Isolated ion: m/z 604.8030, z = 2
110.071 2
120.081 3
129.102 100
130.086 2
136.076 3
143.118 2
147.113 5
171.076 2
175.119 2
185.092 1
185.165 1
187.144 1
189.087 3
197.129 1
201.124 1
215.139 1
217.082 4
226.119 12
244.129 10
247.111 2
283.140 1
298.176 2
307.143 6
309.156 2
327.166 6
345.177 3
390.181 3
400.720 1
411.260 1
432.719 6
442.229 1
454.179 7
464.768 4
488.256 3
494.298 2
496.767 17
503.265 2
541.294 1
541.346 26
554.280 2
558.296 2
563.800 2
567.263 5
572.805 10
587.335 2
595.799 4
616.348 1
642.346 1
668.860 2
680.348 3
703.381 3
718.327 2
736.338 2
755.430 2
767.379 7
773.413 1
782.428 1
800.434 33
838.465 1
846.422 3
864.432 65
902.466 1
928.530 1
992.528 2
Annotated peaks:
129.102 → y1-H2O+
130.086 → y1-NH3+
147.113 → y1+
189.087 → a2+
217.082 → b2+
298.176 → int(PSL)
307.143 → y2+
327.166 → b3-H2O+
345.177 → b3+
390.181 → y3-CH4SO+
400.720 → y7-CH4SO++
411.260 → int(PSLL)
432.719 → y7++
442.229 → b4+
454.179 → y3+
464.768 → y8-CH4SO++
488.256 → y8-NH3++
496.767 → y8++
503.265 → y4-CH4SO+
554.280 → y9++
558.296 → int(PSLLM[Oxidation])
567.263 → y4+
572.805 → prec-CH4SO++
595.799 → prec-H2O++
616.348 → y5-CH4SO+
642.346 → b6+
680.348 → y5+
703.381 → y6-CH4SO+
718.327 → int(PSLLM[Oxidation]C[Carbamidomethyl])
755.430 → b7+
767.379 → y6+
800.434 → y7-CH4SO+
838.465 → b8-CH4SO+
846.422 → y7-H2O+
864.432 → y7+
902.466 → b8+
928.530 → y8-CH4SO+
992.528 → y8+
Likeliest peptide: TDKPSLLM[Oxidation]C[Carbamidomethyl]K, 99%
Elemental formula: C50H89N13O17S2; Theoretical neutral mass: 1207.5941 Da; Mass error: -2.2 ppm; Explained intensity: 79%; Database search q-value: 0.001; Cleavage: one end was not made by the enzyme; Order not shown by the fragments: none

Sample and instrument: The proteins underwent trypsin digestion. Instrument and fragmentation method: Orbitrap Exploris 480, HCD.